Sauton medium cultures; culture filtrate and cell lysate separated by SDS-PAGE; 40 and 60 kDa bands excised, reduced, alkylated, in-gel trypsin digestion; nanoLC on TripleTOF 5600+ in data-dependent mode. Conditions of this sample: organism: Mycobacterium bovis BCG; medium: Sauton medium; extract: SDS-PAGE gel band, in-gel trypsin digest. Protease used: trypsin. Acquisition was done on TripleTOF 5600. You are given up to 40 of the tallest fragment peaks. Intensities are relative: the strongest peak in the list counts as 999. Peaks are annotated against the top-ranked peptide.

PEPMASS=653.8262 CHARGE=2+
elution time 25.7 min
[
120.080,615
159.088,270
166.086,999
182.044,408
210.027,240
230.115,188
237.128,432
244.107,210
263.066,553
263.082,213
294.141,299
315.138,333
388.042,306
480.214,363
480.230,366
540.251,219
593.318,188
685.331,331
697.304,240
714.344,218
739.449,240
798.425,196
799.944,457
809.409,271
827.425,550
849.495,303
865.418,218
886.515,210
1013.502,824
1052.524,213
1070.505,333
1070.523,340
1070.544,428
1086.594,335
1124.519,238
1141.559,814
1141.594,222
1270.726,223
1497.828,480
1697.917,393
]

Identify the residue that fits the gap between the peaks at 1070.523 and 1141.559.
The residue matching the gap of 71.036 is alanine (A), residue mass 71.037.

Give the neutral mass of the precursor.
The value is 1305.638 Da, the product of (m/z − 1.00728) and 2.

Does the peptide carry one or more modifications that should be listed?
Modifications to report: none.

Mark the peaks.
166.086 = y(1) | 237.128 = y(2) | 294.141 = y(3) | 480.230 = y(4) | 593.318 = y(5) | 865.418 = y(8) | 714.344 = b(8) | 827.425 = b(9) | 1013.502 = b(10) | 1070.523 = b(11) | 1141.559 = b(12) | 697.304 = b(8)-NH3 | 809.409 = b(9)-H2O | 1052.524 = b(11)-H2O | 1124.519 = b(12)-NH3 | 244.107 = int. WG | 120.080 = imm. F

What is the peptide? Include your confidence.
VGPSTGTNLWGAF
Conf.: firm